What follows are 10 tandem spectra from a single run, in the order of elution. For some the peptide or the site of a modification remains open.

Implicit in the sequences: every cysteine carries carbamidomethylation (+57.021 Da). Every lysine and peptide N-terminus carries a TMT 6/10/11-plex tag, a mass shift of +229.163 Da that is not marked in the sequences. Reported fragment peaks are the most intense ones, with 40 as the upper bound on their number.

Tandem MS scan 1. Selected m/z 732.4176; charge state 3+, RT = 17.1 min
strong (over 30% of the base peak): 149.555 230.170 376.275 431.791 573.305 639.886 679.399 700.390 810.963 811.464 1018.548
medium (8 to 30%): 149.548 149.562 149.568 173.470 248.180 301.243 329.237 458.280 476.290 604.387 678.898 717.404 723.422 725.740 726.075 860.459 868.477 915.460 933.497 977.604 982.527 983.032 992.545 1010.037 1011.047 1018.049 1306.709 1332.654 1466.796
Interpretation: VEN(+0.98)GGLDTTVDEKK isolated at M+2
Confidence: good, 90%
PTMs: deamidation on N3
From protein: L-arabinitol 4-dehydrogenase (CTHT_0073860, G0SHY8)
Position in protein: 357-370
Order taken from the database: G4-D7, T8-V10, E12-K13
Peak annotations: [(811.464, "y11²⁺+i"), (573.305, "b3"), (230.170, "whole tag"), (810.963, "y11²⁺"), (431.791, "y3²⁺"), (639.886, "y7²⁺"), (376.275, "y1"), (915.460, "b7"), (726.075, "prec-NH3³⁺"), (329.237, "b1"), (458.280, "b2"), (301.243, "a1"), (868.477, "y12²⁺"), (977.604, "y4"), (725.740, "prec-H2O³⁺")]

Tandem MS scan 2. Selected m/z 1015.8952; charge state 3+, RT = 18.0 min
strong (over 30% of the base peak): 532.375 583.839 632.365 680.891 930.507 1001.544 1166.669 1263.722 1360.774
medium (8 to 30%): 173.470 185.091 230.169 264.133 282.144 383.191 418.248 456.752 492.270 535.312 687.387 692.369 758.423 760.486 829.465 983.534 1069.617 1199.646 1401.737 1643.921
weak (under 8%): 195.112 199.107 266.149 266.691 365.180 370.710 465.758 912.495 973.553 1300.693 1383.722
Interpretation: STPATAATAPTTTPSVPPPPPDLDKR isolated at M+1
Confidence: firm, 99%
PTMs: only the fixed ones
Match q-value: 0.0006
From protein: Clustered mitochondria protein homolog (CLU1, G0S6Y4)
Position in protein: 1203-1228
Order taken from the database: S1-T2, P3-T5, P10-T11, P14-V16, P20-D22, L23-D24, K25-R26
Peak annotations: [(1001.544, "b9"), (1360.774, "y10"), (680.891, "y10²⁺"), (583.839, "y8²⁺"), (632.365, "y9²⁺"), (930.507, "b8"), (1166.669, "y8"), (532.375, "y2"), (1263.722, "y9"), (983.534, "b9-H2O"), (829.465, "b7"), (760.486, "y4"), (758.423, "b6"), (687.387, "b5"), (1401.737, "b13"), (535.312, "y7²⁺"), (1069.617, "y7"), (185.091, "internal-PS"), (230.169, "whole tag"), (418.248, "b2"), (1643.921, "y13"), (1199.646, "b11"), (1300.693, "b12"), (195.112, "internal-PP"), (1383.722, "b13-H2O"), (912.495, "b8-H2O"), (973.553, "a9"), (266.691, "y2²⁺"), (199.107, "internal-TP")]

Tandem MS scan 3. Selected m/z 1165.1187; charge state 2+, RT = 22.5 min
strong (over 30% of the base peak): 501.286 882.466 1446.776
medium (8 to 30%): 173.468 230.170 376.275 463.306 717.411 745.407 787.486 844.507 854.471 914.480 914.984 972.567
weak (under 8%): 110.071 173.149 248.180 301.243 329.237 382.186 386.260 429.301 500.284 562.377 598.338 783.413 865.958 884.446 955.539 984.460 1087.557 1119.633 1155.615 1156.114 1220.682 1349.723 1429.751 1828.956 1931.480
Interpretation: VGDPFHPETFQGPQVSK isolated at M+1
Confidence: firm, 99%
PTMs: only the fixed ones
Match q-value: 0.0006
From protein: aldehyde dehydrogenase (NAD(+)) (CTHT_0006570, G0RYG1)
Position in protein: 421-437
Order taken from the database: P13-Q14
Peak annotations: [(501.286, "b3"), (882.466, "b6"), (1446.776, "y11"), (844.507, "y6"), (230.170, "whole tag"), (854.471, "a6"), (745.407, "b5"), (463.306, "y2"), (787.486, "y5"), (914.984, "y14²⁺+i"), (717.411, "a5"), (376.275, "y1"), (914.480, "y14²⁺"), (972.567, "y7"), (1119.633, "y8"), (865.958, "y13²⁺"), (1220.682, "y9"), (382.186, "internal-PFH"), (1156.114, "prec-NH3²⁺"), (562.377, "y3"), (329.237, "b1"), (1429.751, "y11-NH3"), (783.413, "y12-H2O²⁺"), (110.071, "imm(H)"), (1349.723, "y10"), (301.243, "a1"), (955.539, "y7-NH3"), (386.260, "b2"), (598.338, "b4"), (1155.615, "prec-H2O²⁺")]

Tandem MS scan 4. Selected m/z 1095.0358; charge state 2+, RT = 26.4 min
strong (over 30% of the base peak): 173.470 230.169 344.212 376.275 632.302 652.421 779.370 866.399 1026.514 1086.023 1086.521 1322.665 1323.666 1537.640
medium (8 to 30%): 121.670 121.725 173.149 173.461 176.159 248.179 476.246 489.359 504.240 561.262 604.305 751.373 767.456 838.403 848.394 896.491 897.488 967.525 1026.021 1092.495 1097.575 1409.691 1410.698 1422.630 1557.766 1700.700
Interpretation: NCGAFSPEEAEDYLK isolated at M+1
Confidence: firm, 99%
PTMs: only the fixed ones
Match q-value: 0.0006
From protein: ATP citrate synthase (CTHT_0015950, G0S246)
Position in protein: 584-598
Order taken from the database: P7-E8
Peak annotations: [(230.169, "whole tag"), (376.275, "y1"), (652.421, "y3"), (1086.521, "prec-NH3²⁺+i"), (866.399, "b6"), (1323.666, "y9+i"), (632.302, "b4"), (779.370, "b5"), (1086.023, "prec-NH3²⁺"), (344.212, "b1"), (1322.665, "y9"), (489.359, "y2"), (767.456, "y4"), (967.525, "y6"), (604.305, "y8-H2O²⁺"), (1410.698, "y10+i"), (561.262, "b3"), (751.373, "a5"), (504.240, "b2"), (1409.691, "y10"), (1092.495, "b8"), (838.403, "a6"), (476.246, "a2"), (897.488, "y5+i"), (848.394, "b6-H2O"), (896.491, "y5")]

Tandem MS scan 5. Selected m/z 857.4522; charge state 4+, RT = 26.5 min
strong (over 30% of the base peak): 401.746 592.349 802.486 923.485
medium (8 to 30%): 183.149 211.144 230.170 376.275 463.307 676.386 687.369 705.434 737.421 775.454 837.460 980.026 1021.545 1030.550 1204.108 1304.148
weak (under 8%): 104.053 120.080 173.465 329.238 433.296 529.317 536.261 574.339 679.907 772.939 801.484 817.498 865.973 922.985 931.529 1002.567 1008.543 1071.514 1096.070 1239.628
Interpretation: VAEFVPEKDAEGDITM(+15.99)TDAEPIESK isolated at M+2
Confidence: good, 90%
PTMs: oxidation on M16
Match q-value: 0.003
From protein: FCP1 homology domain-containing protein (CTHT_0056880, G0SCE0)
Position in protein: 226-250
Order taken from the database: A2-E3, P6-K8, M16-D18
Peak annotations: [(802.486, "y5"), (923.485, "b13²⁺"), (592.349, "y3"), (401.746, "y5²⁺"), (980.026, "b14²⁺"), (463.307, "y2"), (1030.550, "b15²⁺"), (775.454, "b5"), (676.386, "b4"), (183.149, "internal-PI-CO"), (1021.545, "b15-H2O²⁺"), (837.460, "b11²⁺"), (705.434, "y4"), (1204.108, "y18-NH3²⁺"), (376.275, "y1"), (737.421, "b9²⁺"), (211.144, "internal-PI"), (230.170, "whole tag"), (529.317, "b3"), (931.529, "y6"), (772.939, "b10²⁺"), (679.907, "b8²⁺"), (104.053, "imm(M)"), (120.080, "imm(F)"), (574.339, "y3-H2O"), (329.238, "b1"), (1002.567, "y7"), (865.973, "b12²⁺")]

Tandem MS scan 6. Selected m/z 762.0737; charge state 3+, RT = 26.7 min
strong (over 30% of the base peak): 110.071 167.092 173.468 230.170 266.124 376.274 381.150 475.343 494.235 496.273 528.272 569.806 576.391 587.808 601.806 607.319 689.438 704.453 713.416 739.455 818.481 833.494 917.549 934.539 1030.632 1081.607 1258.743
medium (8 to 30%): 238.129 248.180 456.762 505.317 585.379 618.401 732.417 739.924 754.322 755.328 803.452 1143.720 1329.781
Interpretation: IELM(+15.99)AHDFFTEQTVK isolated at M+1
Confidence: firm, 99%
PTMs: oxidation on M4
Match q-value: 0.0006
From protein: O-methyltransferase C-terminal domain-containing protein (CTHT_0014040, G0S1L6)
Position in protein: 387-401
Order taken from the database: I1-L3, H6-D7
Peak annotations: [(528.272, "b7²⁺"), (376.274, "y1"), (934.539, "y6"), (576.391, "y3"), (110.071, "imm(H)"), (230.170, "whole tag"), (833.494, "y5"), (704.453, "y4"), (475.343, "y2"), (601.806, "b8²⁺"), (739.455, "b5-CH4SO"), (1081.607, "y7"), (803.452, "b5"), (732.417, "b4"), (585.379, "b3")]

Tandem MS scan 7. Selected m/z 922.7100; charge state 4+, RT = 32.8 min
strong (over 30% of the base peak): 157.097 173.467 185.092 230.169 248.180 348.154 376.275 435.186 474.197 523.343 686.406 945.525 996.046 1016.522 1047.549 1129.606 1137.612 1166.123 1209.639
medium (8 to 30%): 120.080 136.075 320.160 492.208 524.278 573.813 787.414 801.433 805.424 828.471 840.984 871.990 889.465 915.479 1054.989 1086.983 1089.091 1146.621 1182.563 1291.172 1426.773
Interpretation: GGVTSSSLEVLAALSFDDKGFVENM(+15.99)CHDAR isolated at M+1
Confidence: tentative, 60%
Peak annotations: [(230.169, "whole tag"), (1047.549, "b9"), (787.414, "b7-H2O"), (805.424, "b7"), (120.080, "imm(F)"), (1054.989, "y16-CH4SO²⁺"), (1086.983, "y16²⁺"), (1146.621, "b10")]

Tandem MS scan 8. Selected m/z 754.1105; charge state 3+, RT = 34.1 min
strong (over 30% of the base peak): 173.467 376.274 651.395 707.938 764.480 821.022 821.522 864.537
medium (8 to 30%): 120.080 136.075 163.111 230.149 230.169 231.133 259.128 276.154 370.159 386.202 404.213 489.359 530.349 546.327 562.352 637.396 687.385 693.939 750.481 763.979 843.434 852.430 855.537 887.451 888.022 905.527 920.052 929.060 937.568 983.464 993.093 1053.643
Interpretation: SATGVRVSEKPQADK
Confidence: speculative, 35%
Peak annotations: [(376.274, "y1"), (230.169, "whole tag")]

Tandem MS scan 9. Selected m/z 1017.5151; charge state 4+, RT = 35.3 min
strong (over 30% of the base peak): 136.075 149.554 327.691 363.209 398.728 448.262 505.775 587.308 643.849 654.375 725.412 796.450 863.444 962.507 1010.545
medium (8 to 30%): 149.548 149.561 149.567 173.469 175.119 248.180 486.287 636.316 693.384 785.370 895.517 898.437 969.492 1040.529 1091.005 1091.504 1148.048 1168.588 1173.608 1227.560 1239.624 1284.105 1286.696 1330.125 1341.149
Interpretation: AANPAAAVDYLVLICLNADEAAGGQQAQAALCHEALR isolated at M+2
Confidence: good, 85%
PTMs: only the fixed ones
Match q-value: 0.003
From protein: Nucleoporin NIC96 (NIC96, G0S024)
Position in protein: 788-824
Order taken from the database: A1-N3, P4-A5, V12-L13, C15-L16, N17-Q26, A30-L31, C32-L36
Peak annotations: [(1010.545, "b9"), (796.450, "b7"), (136.075, "imm(Y)"), (725.412, "b6"), (654.375, "b5"), (1173.608, "b10"), (486.287, "b3"), (969.492, "y8"), (1091.504, "y21²⁺+i"), (1227.560, "y23²⁺"), (1040.529, "y9"), (1284.105, "y24²⁺"), (785.370, "y6"), (1239.624, "y11"), (895.517, "b8"), (1168.588, "y10"), (175.119, "y1"), (1286.696, "b11"), (1091.005, "y21²⁺")]

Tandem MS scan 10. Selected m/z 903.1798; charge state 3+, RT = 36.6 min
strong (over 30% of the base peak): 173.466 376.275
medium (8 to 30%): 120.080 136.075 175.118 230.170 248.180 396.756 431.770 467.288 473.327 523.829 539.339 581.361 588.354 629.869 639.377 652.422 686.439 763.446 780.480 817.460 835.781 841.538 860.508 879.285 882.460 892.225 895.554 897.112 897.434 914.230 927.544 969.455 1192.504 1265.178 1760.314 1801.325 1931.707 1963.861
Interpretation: TLHPIAAIETVEQFFQIYK isolated at M+1
Confidence: firm, 98%
PTMs: only the fixed ones
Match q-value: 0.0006
From protein: Translation initiation factor (CTHT_0065560, G0SG98)
Position in protein: 202-220
Order taken from the database: T1-H3, P4-A6, T10-F14
Peak annotations: [(376.275, "y1"), (230.170, "whole tag"), (539.339, "y2"), (120.080, "imm(F)"), (927.544, "y5"), (581.361, "b3"), (780.480, "y4"), (629.869, "b10-H2O²⁺"), (652.422, "y3"), (431.770, "b6²⁺"), (523.829, "b8²⁺"), (467.288, "b7²⁺"), (136.075, "imm(Y)"), (588.354, "b9²⁺")]

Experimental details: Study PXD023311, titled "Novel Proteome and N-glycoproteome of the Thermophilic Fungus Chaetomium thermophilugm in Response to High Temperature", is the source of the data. This one is from Thermochaetoides thermophila. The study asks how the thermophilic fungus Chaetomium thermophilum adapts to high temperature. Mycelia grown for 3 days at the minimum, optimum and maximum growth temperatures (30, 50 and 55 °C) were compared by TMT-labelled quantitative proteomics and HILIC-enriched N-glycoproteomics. Experimental condition: strain: CGMCC 3.17990; material: mycelium; medium: CCM medium; time: 3 days growth; temperature: 30, 50 and 55 °C mixed in one TMT set; fraction: 5. Proteolysis: trypsin. Note that the data were acquired on Q Exactive Plus with HCD fragmentation.